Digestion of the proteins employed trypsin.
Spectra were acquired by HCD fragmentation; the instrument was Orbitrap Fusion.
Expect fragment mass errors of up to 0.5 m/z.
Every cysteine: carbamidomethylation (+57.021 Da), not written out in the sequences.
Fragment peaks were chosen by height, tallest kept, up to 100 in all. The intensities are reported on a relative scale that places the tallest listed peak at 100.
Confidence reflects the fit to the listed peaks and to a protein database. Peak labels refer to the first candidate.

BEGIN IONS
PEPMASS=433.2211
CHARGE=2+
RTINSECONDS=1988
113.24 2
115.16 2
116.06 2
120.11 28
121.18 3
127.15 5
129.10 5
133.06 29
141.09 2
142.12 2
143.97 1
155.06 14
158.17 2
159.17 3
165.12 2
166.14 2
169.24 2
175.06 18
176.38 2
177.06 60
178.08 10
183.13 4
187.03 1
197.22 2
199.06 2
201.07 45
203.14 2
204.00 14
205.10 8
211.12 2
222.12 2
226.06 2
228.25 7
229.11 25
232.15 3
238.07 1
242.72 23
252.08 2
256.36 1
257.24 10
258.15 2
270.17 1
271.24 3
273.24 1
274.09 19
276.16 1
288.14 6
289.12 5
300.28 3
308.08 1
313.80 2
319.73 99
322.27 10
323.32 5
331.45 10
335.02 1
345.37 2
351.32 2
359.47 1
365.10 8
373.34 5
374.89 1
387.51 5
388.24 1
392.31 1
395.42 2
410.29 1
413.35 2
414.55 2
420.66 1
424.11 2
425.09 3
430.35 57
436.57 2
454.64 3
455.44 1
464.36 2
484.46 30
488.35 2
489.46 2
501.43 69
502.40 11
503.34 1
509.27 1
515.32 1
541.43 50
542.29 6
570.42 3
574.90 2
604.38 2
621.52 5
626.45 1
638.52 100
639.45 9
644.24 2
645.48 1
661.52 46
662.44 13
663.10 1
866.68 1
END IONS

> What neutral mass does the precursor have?
864.428 Da, the result of (m/z minus 1.00728) times 2.

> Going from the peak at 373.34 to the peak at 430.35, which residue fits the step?
For a gap of 57.01, the match is glycine (G), with residue mass 57.02.

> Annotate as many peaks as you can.
- 175.06: y1+
- 274.09: y2+
- 373.34: y3+
- 430.35: y4+
- 501.43: y5+
- 661.52: y6+
- 331.45: y6++
- 365.10: b3+
- 257.24: y2-NH3+
- 413.35: y4-NH3+
- 484.46: y5-NH3+
- 177.06: a2+
- 120.11: imm F
- 502.40: y5+ iso1
- 662.44: y6+ iso1

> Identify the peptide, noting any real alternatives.
GFCAGVVR [high, 99%]

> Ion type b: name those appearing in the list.
b3.

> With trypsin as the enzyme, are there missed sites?
None were missed.